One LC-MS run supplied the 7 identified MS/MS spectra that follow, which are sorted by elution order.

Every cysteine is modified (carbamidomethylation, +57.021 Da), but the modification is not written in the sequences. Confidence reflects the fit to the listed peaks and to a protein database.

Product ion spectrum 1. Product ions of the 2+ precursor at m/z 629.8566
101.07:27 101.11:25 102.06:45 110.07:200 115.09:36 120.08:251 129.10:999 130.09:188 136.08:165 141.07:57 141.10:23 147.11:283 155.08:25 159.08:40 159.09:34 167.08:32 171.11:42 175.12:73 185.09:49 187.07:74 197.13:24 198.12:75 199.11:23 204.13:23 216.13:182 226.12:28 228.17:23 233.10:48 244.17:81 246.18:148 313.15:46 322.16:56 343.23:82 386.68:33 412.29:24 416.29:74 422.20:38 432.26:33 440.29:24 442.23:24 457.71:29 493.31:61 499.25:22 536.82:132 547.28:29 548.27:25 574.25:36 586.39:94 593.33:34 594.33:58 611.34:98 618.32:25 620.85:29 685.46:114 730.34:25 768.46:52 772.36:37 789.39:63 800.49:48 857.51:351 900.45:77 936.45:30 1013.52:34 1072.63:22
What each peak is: 101.11 [imm. K], 129.10 [y1-H2O], 130.09 [y1-NH3], 147.11 [y1], 159.08 [a2], 187.07 [b2], 228.17 [y2-H2O], 246.18 [y2], 343.23 [y7++], 416.29 [y4], 493.31 [y10++], 536.82 [y11++], 574.25 [b6], 586.39 [y6], 594.33 [y12++], 620.85 [precursor-H2O++], 685.46 [y7], 730.34 [b8], 800.49 [y8], 857.51 [y9], 900.45 [b10], 1013.52 [b11], 1072.63 [y11]
Rank 1: ADSKGDVGLGLVK (99%)
Intensity explained: 57%; Protein's organism: Homo sapiens

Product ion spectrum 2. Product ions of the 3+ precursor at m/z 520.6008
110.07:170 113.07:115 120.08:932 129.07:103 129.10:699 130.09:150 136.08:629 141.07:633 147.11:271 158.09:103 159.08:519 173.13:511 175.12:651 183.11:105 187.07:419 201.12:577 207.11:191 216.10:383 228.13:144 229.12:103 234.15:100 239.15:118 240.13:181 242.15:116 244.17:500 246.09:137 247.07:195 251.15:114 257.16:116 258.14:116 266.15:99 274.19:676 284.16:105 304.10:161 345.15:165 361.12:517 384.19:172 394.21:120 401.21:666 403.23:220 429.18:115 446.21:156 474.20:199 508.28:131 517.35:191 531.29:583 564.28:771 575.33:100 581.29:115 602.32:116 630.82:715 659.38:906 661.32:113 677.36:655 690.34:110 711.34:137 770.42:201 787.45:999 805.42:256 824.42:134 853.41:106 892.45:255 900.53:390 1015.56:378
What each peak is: 158.09 [y1-NH3], 159.08 [a2], 175.12 [y1], 187.07 [b2], 228.13 [int IGG], 246.09 [int GGM], 257.16 [y2-NH3], 266.15 [y4++], 274.19 [y2], 304.10 [int GMD], 361.12 [int GGMD], 403.23 [y3], 508.28 [y8++], 531.29 [y4], 630.82 [y11++], 659.38 [y5], 770.42 [y6-NH3], 787.45 [y6], 900.53 [y7], 1015.56 [y8]
Rank 1: ADIGGMDIQKQEVR (99%)
Intensity explained: 41%; Protein's organism: Homo sapiens

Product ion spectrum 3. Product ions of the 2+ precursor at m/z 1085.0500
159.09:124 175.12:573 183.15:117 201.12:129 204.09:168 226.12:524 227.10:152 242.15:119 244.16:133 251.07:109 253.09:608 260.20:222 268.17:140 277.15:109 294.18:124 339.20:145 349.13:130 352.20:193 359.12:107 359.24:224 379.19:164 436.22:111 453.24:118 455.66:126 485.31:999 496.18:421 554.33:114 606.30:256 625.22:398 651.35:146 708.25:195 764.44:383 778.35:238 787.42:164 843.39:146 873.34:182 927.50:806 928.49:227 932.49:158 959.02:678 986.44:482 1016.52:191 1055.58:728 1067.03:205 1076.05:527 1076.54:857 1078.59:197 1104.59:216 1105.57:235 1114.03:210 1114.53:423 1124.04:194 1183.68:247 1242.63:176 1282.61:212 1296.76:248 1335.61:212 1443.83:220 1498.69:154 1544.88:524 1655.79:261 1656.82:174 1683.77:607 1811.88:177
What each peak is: 175.12 [y1], 253.09 [b2], 277.15 [int YL], 349.13 [b3-H2O], 359.12 [int DNE], 359.24 [y3], 496.18 [b4], 625.22 [b5], 651.35 [y5], 708.25 [b6-H2O], 764.44 [y6], 873.34 [b7], 927.50 [y7], 959.02 [y15++], 986.44 [b8], 1016.52 [y16++], 1055.58 [y8], 1076.05 [precursor-H2O++], 1076.54 [precursor-NH3++], 1114.53 [b9], 1183.68 [y9], 1242.63 [b10], 1296.76 [y10], 1443.83 [y11], 1544.88 [y12]
Rank 1: HDNEETFLKKYLYEIAR (99%)
Intensity explained: 54%; Protein's organism: Homo sapiens

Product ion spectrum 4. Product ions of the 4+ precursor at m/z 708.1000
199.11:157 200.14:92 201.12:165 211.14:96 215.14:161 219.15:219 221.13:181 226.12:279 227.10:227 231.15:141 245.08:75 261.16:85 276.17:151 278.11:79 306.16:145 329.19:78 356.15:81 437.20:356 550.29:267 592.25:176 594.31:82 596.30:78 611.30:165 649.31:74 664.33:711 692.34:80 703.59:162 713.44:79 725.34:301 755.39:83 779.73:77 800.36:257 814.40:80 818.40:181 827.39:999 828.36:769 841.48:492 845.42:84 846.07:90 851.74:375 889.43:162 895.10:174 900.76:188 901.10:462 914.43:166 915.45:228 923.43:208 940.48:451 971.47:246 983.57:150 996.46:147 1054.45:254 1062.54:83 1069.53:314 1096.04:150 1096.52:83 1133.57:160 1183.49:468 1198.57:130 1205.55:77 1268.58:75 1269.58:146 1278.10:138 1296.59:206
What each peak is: 664.33 [y5], 703.59 [precursor-H2O++++], 827.39 [y6], 851.74 [y20+++], 900.76 [y21+++], 901.10 [y21+++ isotope], 940.48 [y7], 1069.53 [y8], 1268.58 [y20-NH3++]
Rank 1: [Acetyl]-SFYHRPIQSDPYINELYWSFPK (90%)
Intensity explained: 28%

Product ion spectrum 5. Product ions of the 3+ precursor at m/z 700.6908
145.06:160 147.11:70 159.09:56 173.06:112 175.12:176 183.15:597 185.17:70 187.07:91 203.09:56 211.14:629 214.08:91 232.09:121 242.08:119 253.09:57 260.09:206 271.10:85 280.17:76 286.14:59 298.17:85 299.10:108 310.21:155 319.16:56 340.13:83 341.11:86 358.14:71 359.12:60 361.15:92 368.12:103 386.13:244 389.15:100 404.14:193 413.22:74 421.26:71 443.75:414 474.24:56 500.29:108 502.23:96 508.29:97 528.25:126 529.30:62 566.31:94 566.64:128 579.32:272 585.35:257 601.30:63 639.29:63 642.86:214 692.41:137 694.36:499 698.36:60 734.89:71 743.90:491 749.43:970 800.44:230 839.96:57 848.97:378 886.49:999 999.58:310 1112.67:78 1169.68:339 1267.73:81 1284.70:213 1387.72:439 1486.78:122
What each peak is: 145.06 [int SG], 173.06 [int N[Deamidated]G], 175.12 [y1], 183.15 [int PL-CO], 211.14 [int PL], 232.09 [a3], 242.08 [b3-H2O], 260.09 [b3], 280.17 [int SPL-H2O], 286.14 [int N[Deamidated]GL], 298.17 [int SPL], 310.21 [int PLV], 421.26 [y3], 443.75 [y8++], 500.29 [y9++], 508.29 [y4], 579.32 [y5], 585.35 [y11++], 642.86 [y12++], 692.41 [y6], 749.43 [y7], 886.49 [y8], 999.58 [y9], 1112.67 [y10], 1169.68 [y11], 1284.70 [y12]
Rank 1: DSGSPLVCN[Deamidated]GLIHGIASFVR (99%)
Intensity explained: 58%; Protein's organism: Homo sapiens

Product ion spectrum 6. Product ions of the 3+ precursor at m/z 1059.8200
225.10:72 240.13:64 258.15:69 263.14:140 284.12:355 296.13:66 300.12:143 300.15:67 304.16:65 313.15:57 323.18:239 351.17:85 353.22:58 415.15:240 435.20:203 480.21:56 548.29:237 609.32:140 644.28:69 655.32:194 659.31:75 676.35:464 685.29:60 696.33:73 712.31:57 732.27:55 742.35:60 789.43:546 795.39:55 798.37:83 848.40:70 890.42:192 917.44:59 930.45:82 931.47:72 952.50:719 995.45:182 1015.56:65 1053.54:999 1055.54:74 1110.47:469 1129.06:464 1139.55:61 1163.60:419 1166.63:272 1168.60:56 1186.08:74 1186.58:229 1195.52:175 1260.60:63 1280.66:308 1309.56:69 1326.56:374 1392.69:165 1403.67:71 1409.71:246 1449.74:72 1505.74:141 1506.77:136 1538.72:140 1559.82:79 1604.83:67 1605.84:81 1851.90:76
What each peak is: 300.12 [int DPS], 304.16 [y2], 313.15 [int PNT], 415.15 [int DPSD], 435.20 [y3], 548.29 [y4], 659.31 [y5-NH3], 676.35 [y5], 712.31 [b13++], 732.27 [b7], 789.43 [y6], 917.44 [y15-NH3++], 952.50 [y7], 1053.54 [y8], 1166.63 [y9], 1280.66 [y10], 1326.56 [b12], 1392.69 [y11-NH3], 1409.71 [y11]
Rank 1: TDPSDDTKGFFDPNTEENLTYLQLMER at M+1 (85%) / TDPSDDTKGFFDPN[Deamidated]TEENLTYLQLMER (5%)
Intensity explained: 48%; Protein's organism: Homo sapiens

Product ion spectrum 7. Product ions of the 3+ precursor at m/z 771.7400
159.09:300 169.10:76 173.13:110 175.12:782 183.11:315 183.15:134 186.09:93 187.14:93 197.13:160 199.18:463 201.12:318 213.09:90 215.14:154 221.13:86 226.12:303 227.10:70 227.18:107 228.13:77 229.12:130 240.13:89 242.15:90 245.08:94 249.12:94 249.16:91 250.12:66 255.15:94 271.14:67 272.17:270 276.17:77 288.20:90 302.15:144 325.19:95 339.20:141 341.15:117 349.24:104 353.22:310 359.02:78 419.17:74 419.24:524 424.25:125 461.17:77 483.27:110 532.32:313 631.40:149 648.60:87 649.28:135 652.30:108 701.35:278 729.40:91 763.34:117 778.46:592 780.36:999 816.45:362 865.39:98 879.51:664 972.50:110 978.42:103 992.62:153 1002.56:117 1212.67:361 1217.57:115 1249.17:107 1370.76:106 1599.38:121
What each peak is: 175.12 [y1], 226.12 [b2-H2O], 227.10 [b2-NH3], 228.13 [int AVG], 242.15 [int AAV], 255.15 [y2-NH3], 272.17 [y2], 419.24 [y3], 532.32 [y4], 631.40 [y5], 652.30 [b13-NH3++], 701.35 [b7], 778.46 [y6], 879.51 [y7], 1212.67 [y10]
Rank 1: KDTDAAVGDNIGYITFVLFPR at M+1 (90%)
Intensity explained: 38%; Protein's organism: Homo sapiens

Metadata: Sample species: Homo sapiens. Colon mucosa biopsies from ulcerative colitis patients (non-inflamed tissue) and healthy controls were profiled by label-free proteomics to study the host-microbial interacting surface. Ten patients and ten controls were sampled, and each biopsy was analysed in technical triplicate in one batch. The sample: material: colon mucosa biopsy (sigmoid); clinical group: ulcerative colitis (non-inflamed tissue); method: nanoLC C18, Q Exactive Plus, positive DDA, label-free. Fragmentation = HCD.